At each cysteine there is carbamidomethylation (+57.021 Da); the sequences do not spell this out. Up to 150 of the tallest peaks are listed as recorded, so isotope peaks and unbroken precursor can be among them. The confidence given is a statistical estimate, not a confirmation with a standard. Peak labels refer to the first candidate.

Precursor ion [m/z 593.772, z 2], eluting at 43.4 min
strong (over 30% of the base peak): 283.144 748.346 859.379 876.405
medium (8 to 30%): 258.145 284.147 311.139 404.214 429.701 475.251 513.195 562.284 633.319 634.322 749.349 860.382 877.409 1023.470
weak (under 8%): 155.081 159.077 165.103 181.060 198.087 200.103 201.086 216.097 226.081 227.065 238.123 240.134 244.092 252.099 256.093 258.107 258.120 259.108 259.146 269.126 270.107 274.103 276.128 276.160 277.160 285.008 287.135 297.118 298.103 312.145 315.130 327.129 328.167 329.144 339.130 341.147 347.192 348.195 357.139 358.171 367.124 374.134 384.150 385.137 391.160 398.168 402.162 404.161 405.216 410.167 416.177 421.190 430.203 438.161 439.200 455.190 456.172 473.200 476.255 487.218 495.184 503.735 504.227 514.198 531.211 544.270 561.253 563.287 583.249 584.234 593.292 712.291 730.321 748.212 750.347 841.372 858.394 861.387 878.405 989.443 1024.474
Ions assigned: 347.192: y3 +AEK | 404.214: y4 +G | 475.251: y5 +A | 562.284: y6 +S | 633.319: y7 +A | 748.346: y8 +D | 876.405: y9 +Q | 1023.470: y10 +F | 311.139: b2 +YF | 439.200: b3 +Q | 712.291: b6 +DAS | 258.145: y2-H2O | 544.270: y6-H2O | 858.394: y9-H2O | 859.379: y9-NH3 | 429.701: y9-H2O 2+ | 421.190: b3-H2O | 283.144: a2 | 159.077: internal AS | 198.087: internal SAG-H2O | 200.103: internal AGA | 201.086: internal AE | 216.097: internal SAG | 244.092: internal QD | 256.093: internal DAS-H2O | 258.107: internal GAE | 274.103: internal DAS | 287.135: internal ASAG | 315.130: internal QDA | 329.144: internal AGAE | 391.160: internal FQD | 402.162: internal QDAS | 259.146: y2-H2O 13C | 284.147: a2 13C | 312.145: b2 13C | 348.195: y3 13C | 405.216: y4 13C | 430.203: y9-H2O 2+ 13C | 476.255: y5 13C | 563.287: y6 13C | 634.322: y7 13C | 749.349: y8 13C | 750.347: y8 13C2 | 860.382: y9-NH3 13C | 861.387: y9-NH3 13C2 | 877.409: y9 13C | 878.405: y9 13C2 | 1024.474: y10 13C
Assignment: YFQDASAGAEK 0.99
PTMs: none
Chemical formula: C52H75N13O19
Calculated monoisotopic mass: 1185.5302 Da
Bond coverage: 8 of 10
Source protein: Inosine-5'-monophosphate dehydrogenase (guaB, Q9HXM5)
Taxon: Pseudomonas aeruginosa
Precursor neutral mass: 1185.529 Da
Order not shown by the fragments: A9-K11

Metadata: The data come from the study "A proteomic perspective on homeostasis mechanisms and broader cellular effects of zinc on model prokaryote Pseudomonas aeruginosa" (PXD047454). The sample is from Pseudomonas aeruginosa PAO1. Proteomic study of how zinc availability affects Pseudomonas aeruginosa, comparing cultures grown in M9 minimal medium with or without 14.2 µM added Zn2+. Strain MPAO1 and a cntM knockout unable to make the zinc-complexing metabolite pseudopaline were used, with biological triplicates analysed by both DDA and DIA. Recorded for this sample: material: cells; medium: M9 minimal medium; time: 16 h (mid-log phase). The proteins were cleaved with trypsin. Acquisition was done on Q Exactive.